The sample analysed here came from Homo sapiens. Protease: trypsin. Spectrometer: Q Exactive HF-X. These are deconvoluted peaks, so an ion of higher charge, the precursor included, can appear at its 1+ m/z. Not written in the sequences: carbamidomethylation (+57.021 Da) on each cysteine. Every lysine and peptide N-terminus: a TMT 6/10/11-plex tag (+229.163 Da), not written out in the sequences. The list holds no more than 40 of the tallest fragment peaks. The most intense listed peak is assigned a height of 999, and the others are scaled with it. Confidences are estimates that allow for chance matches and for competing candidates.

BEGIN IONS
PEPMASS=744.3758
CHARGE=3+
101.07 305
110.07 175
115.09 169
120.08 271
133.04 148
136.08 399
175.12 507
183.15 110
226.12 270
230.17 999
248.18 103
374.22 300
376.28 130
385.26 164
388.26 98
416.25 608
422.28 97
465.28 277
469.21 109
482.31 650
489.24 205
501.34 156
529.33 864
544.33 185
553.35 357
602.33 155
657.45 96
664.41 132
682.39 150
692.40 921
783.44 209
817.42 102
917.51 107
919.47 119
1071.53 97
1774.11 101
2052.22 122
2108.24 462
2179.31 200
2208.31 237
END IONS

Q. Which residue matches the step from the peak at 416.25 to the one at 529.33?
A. A gap of 113.08 fits leucine or isoleucine (L/I), residue mass 113.08.

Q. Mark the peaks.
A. 101.07 Q immonium; 133.04 C(cam) immonium; 136.08 Y immonium; 175.12 y1; 226.12 int(PQ); 230.17 tag ion; 385.26 y3; 388.26 a1; 416.25 b1; 465.28 y4-17; 469.21 int(PQQD); 482.31 y4; 501.34 a2; 529.33 b2; 553.35 y5; 664.41 a3; 682.39 y6; 692.40 b3; 783.44 y7; 917.51 b5; 1071.53 y9

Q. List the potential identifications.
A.
#1 WIYPQQDCQTEAPPLR, secure

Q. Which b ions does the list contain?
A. b1, b2, b3 and b5.

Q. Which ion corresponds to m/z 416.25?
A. That peak, m/z 416.25, is b1: the first residue (W), charge 1+.

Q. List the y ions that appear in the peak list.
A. y1, y3, y4, y5, y6, y7 and y9.

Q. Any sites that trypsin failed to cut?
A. No missed cleavages.